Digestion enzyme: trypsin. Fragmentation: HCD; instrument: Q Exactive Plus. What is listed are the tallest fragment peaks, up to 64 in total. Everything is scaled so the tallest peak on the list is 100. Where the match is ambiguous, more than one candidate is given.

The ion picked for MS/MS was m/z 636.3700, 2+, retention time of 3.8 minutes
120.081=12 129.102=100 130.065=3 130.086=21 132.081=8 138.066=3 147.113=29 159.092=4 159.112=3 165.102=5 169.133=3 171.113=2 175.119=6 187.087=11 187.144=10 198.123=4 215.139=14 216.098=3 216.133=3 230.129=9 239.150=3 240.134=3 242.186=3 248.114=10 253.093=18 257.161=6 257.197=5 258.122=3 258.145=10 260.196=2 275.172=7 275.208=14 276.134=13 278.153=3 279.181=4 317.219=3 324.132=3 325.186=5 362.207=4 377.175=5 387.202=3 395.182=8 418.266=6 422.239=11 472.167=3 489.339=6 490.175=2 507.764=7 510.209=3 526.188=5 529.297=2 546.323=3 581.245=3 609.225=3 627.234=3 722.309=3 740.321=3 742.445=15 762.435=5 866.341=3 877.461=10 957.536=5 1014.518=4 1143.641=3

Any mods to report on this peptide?
No, there is none to report.

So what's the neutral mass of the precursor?
Take the m/z, subtract 1.00728, multiply what remains by 2, and you get 1270.725 Da.

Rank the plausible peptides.
KSVSQPVQTGLK - 0.99

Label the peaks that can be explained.
y1-H2O at 129.102 | y1 at 147.113 | y1-NH3 at 130.086 | y7 at 742.445 | y4 at 418.266 | y9 at 957.536 | b2-H2O at 198.123 | y2-H2O at 242.186 | y11 at 1143.641 | y3 at 317.219 | y5 at 546.323 | b2 at 216.133 | y2 at 260.196 | y5-NH3 at 529.297

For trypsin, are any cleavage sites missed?
The chain stayed uncut after K1, which makes 1.

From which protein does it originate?
ATP synthase subunit alpha (atpA, A0A5S4ENN9, Candidatus Accumulibacter), residues 140 to 151.

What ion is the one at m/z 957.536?
m/z 957.536 is assigned as y9, that is, the last 9 residues (SQPVQTGLK), charge 1+.

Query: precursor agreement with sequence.
From the calculated m/z, 636.3695, an error of +0.7 ppm follows.